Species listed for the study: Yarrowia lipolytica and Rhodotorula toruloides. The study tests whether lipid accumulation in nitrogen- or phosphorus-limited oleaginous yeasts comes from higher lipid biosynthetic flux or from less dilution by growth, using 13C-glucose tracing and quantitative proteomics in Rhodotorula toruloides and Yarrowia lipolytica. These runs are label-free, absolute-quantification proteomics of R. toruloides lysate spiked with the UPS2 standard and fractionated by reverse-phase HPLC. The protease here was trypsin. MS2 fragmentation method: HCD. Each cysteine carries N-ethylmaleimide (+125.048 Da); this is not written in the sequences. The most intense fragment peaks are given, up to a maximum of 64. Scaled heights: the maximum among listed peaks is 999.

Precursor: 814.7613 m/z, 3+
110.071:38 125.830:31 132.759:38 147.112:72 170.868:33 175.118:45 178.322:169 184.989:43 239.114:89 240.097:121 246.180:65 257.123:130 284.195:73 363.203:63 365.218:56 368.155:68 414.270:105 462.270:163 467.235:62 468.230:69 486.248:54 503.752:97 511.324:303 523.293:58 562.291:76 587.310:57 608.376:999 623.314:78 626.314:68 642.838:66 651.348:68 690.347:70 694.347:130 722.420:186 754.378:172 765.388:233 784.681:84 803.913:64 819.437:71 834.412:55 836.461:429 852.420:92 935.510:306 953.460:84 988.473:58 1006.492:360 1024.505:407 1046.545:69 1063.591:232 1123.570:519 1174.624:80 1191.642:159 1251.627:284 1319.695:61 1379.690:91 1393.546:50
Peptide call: ASEVVHAASTAVQQQVNNPPPAVK
Confidence: 0.99
Mods: none
Calculated monoisotopic mass: 2441.2663 Da
Precursor mass error: -1.7 ppm
Precursor neutral mass: 2441.262 Da
Peak labels:
147.11 y1 +K
246.18 y2 +V
414.27 y4 +PA
511.32 y5 +P
608.38 y6 +P
722.42 y7 +N
836.46 y8 +N
1063.59 y10 +QV
1191.64 y11 +Q
1319.70 y12 +Q
486.25 b5
623.31 b6 +H
694.35 b7 +A
765.39 b8 +A
852.42 b9 +S
953.46 b10 +T
1024.51 b11 +A
1123.57 b12 +V
562.29 b12++
1251.63 b13 +Q
626.31 b13++
1379.69 b14 +Q
690.35 b14++
754.38 b15++ +Q
803.91 b16++ +V
819.44 y8-NH3
1174.62 y11-NH3
834.41 b9-H2O
468.23 b10-H2O++
1006.49 b11-H2O
503.75 b11-H2O++
257.12 internal QQ
363.20 internal PPPA
365.22 internal PPAV
462.27 internal PPPAV
110.07 H immonium